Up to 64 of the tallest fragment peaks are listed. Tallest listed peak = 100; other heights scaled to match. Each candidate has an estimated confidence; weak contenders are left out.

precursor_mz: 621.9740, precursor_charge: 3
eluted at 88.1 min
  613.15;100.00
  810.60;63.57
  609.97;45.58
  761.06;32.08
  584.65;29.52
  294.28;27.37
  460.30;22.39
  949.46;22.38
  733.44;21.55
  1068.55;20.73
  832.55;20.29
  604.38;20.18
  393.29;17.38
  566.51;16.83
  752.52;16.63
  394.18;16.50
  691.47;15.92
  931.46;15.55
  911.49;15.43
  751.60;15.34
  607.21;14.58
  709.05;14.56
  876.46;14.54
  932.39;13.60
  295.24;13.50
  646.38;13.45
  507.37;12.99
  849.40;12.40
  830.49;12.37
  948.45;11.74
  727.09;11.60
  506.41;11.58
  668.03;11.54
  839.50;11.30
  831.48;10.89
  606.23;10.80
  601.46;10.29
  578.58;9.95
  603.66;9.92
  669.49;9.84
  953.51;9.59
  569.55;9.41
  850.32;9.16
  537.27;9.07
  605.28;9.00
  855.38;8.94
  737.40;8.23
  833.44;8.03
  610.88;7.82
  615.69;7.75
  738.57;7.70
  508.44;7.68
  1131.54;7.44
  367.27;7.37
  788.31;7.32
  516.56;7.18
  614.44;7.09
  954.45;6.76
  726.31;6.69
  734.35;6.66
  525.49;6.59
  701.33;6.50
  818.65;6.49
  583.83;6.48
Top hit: MLVWSKDDGVSWSTPR - high
PTMs: none | Elemental formula: C83H126N22O25S | Theoretical neutral mass: 1862.8985 Da | Intensity explained: 29% | From protein: Sialidase-1 (NEU1, Q99519) | Residues: 170-185 | Precursor neutral mass: 1862.900 Da | Order not fixed by the main ion series: S5-G9, S13-R16
Ion assignments: 460.30 (y4), 646.38 (y5), 733.44 (y6), 367.27 (y6++), 832.55 (y7), 668.03 (y12++), 761.06 (y13++), 810.60 (y14++), 578.58 (y15+++), 1131.54 (b10), 566.51 (b10++), 609.97 (b11++), 734.35 (y6 isotope), 833.44 (y7 isotope)

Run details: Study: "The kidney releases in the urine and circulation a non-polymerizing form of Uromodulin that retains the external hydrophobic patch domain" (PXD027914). Species sampled: Homo sapiens. Recorded for this sample: method: Orbitrap Fusion Lumos, trypsin digest, CID. Proteins were subjected to digestion with trypsin. Ions fragmented via CID. The fragment scans are low resolution (about ±0.5 m/z).